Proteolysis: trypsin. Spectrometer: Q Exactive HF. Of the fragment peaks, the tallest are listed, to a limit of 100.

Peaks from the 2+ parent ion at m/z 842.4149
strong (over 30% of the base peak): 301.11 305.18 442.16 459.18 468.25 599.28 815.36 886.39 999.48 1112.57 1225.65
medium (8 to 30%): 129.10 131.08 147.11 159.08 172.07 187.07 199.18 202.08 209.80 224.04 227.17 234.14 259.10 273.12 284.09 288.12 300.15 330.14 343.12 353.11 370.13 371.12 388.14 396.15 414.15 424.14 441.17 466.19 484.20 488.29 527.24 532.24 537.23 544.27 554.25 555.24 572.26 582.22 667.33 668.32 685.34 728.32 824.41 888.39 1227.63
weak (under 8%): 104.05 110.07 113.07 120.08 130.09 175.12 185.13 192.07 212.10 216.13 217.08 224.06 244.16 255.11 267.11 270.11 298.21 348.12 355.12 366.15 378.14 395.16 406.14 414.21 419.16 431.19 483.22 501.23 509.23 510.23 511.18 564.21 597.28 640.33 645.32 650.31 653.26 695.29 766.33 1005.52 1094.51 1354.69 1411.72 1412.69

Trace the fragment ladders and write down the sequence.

The neutral mass is 1682.815 Da for the 2+ precursor at m/z 842.4149.

Here is the y series, read from the C-terminus and starting from water plus a proton (19.018):
y1 147.11: +128.09 = K
y2 234.14: +87.03 = S
y3 305.18: +71.04 = A
y4 468.25: +163.07 = Y
y5 599.28: +131.03 = M
y6 728.32: +129.04 = E
y7 815.36: +87.04 = S
y8 886.39: +71.03 = A
y9 999.48: +113.09 = L/I
y10 1112.57: +113.09 = L/I
y11 1225.65: +113.08 = L/I
y12 1354.69: +129.04 = E
y13 1411.72: +57.03 = G
The whole peptide (MH+) lies 272.10 above the last y ion, matching a gap of unknown composition

b ladder (N-terminus first), start = proton (1.007):
b2 159.08: +158.07 = a gap that fits A + S, or G + T (order open)
b3 273.12: +114.04 = N
b4 330.14: +57.02 = G
b5 459.18: +129.04 = E
b6 572.26: +113.08 = L/I
b7 685.34: +113.08 = L/I

Reading, N- to C-terminus: <158.07>NGELLLASEMYASK (unresolved stretches are given as masses). L stands for leucine or isoleucine, which have the same mass.

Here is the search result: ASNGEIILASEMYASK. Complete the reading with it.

Gap 158.07 -> AS (158.069)
Total: 1682.819 Da calculated, 1682.815 Da from the precursor.

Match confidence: near certain
Annotated peaks: 147.11 (y1); 234.14 (y2); 305.18 (y3); 468.25 (y4); 599.28 (y5); 728.32 (y6); 815.36 (y7); 886.39 (y8); 999.48 (y9); 1112.57 (y10); 1225.65 (y11); 1354.69 (y12); 1411.72 (y13); 159.08 (b2); 273.12 (b3); 330.14 (b4); 459.18 (b5); 572.26 (b6); 685.34 (b7); 129.10 (y1-H2O); 130.09 (y1-NH3); 216.13 (y2-H2O); 255.11 (b3-H2O); 441.17 (b5-H2O); 442.16 (b5-NH3); 554.25 (b6-H2O); 555.24 (b6-NH3); 667.33 (b7-H2O); 668.32 (b7-NH3); 131.08 (a2); 431.19 (a5); 544.27 (a6); 172.07 (internal NG); 185.13 (internal LA); 187.07 (internal GE); 199.18 (internal II-CO); 202.08 (internal SN); 217.08 (internal SE); 227.17 (internal II); 259.10 (internal SNG); 270.11 (internal ASE-H2O); 288.12 (internal ASE); 298.21 (internal ILA); 300.15 (internal GEI); 301.11 (internal NGE); 348.12 (internal SEM); 366.15 (internal MYA); 388.14 (internal SNGE); 419.16 (internal ASEM); 104.05 (Imm-M)